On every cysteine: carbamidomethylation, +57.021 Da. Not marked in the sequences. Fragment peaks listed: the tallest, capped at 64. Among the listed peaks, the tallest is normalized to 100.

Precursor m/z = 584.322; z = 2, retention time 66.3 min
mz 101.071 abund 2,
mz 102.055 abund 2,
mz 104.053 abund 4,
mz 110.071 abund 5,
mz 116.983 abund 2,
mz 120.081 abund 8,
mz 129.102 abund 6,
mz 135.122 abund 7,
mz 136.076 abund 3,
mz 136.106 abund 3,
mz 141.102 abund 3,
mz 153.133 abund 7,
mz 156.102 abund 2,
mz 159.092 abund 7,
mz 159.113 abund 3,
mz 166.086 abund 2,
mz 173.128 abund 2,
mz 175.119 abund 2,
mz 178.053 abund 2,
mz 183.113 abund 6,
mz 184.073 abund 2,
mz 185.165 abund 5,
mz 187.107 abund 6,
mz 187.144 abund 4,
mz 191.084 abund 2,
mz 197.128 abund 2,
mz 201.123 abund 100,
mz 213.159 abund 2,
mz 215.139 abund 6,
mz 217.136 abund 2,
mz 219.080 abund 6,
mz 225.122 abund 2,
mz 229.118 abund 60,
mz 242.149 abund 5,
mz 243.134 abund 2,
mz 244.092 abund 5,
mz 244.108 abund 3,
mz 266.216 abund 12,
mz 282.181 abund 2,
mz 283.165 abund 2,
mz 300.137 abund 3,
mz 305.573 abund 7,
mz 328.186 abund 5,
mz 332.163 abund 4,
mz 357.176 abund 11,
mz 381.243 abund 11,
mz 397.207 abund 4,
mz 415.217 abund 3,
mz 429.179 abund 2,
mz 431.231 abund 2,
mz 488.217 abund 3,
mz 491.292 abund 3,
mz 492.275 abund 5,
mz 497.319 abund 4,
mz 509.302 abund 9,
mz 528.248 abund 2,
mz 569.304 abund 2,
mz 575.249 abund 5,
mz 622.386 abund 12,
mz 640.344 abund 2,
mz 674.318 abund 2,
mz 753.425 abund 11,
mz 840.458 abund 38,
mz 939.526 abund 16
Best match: DLVSMIQDLK(+6.02) - 0.99
Formula: C44[13C]6H88N12O17S | Intensity explained: 78% | Bond coverage: 8 of 9 | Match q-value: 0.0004 | Neutral mass: 1166.629 Da | Residues the ladder does not order: D1-L2
Peak labels:
- a2, 201.123
- b2, 229.118
- y7, 840.458
- y8, 939.526
- y5, 622.386
- y2, 266.216
- int(IQD), 357.176
- y6, 753.425
- y3, 381.243
- y4, 509.302
- y1, 153.133
- y1-H2O, 135.122
- int(SM), 219.080
- int(VS), 187.107
- int(LV-CO), 185.165
- y4-NH3, 492.275
- b3, 328.186
- int(IQ), 242.149
- int(QD), 244.092
- immonium M, 104.053
- b4-H2O, 397.207
- int(SMI), 332.163
- y4-H2O, 491.292
- int(MIQD), 488.217
- y1-NH3, 136.106
- int(VS-CO), 159.113
- b4, 415.217
- immonium Q, 101.071
- int(LVSM), 431.231
- int(SM-CO), 191.084
- int(LV), 213.159
- b5-H2O, 528.248

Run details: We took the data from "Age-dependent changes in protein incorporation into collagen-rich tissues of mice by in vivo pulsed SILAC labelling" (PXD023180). This one is from Mus musculus. Digest: trypsin. The technique used to fragment the peptides was HCD.